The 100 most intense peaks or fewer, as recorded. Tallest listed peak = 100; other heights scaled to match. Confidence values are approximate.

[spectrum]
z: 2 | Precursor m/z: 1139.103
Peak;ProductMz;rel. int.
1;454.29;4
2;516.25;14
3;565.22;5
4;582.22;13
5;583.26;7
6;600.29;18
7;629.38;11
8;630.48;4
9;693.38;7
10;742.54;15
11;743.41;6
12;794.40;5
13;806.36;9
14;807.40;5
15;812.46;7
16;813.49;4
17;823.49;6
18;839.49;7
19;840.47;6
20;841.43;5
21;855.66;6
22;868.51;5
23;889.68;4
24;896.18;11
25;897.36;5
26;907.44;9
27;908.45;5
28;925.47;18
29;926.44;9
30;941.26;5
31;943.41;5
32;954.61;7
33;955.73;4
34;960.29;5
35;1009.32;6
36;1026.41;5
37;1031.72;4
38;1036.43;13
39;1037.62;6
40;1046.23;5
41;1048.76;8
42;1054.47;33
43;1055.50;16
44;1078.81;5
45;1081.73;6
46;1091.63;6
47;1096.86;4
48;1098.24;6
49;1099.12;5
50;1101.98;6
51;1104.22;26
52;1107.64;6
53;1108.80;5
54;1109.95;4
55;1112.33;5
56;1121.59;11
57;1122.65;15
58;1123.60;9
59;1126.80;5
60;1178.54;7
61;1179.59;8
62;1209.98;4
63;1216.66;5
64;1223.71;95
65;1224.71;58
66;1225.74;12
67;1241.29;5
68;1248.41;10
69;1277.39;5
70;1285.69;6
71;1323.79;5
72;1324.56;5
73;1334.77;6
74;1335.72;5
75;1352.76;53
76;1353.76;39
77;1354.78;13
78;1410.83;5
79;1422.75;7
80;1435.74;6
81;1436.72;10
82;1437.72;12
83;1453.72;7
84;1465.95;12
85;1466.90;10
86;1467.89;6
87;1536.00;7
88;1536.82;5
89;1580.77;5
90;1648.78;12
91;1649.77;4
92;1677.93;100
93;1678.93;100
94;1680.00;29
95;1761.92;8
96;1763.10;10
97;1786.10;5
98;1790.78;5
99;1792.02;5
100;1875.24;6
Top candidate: GEGDQLPDIEPGDVIIILQQK
Estimated confidence: secure
Modified residues: none; Calculated mass: 2276.1900 Da; Intensity explained: 64%; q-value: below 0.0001; Order taken from the database: G1-E2, G3-Q5, P7-D8, G12-D13, L18-K21
Peak assignments:
y4	516.25
b6-H2O	582.22
b6	600.29
y5	629.38
y5 isotope	630.48
y6	742.54
y6 isotope	743.41
b8-H2O	794.40
b8	812.46
b8 isotope	813.49
y15 2+	839.49
y7	855.66
y16 2+	896.18
b9-H2O	907.44
b9	925.47
b9 isotope	926.44
y8	954.61
y8 isotope	955.73
b10-H2O	1036.43
b10-H2O isotope	1037.62
y19 2+	1046.23
b10	1054.47
b10 isotope	1055.50
y10	1126.80
y11	1223.71
y11 isotope	1224.71
y12-H2O	1334.77
y12	1352.76
y12 isotope	1353.76
b14	1422.75
y13	1465.95
y13 isotope	1466.90
b16	1648.78
b16 isotope	1649.77
y15	1677.93
y15 isotope	1678.93
b17	1761.92
b17 isotope	1763.10

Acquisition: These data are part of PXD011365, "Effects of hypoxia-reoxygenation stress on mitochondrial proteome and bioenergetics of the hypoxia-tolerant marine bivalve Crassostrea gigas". The sample originates from Magallana gigas. Recorded for this sample: material: gill mitochondria; extract: phosphoprotein-enriched mitochondrial proteins. Proteins were subjected to digestion with trypsin. Fragment masses are of low resolution, good to about 0.5 m/z.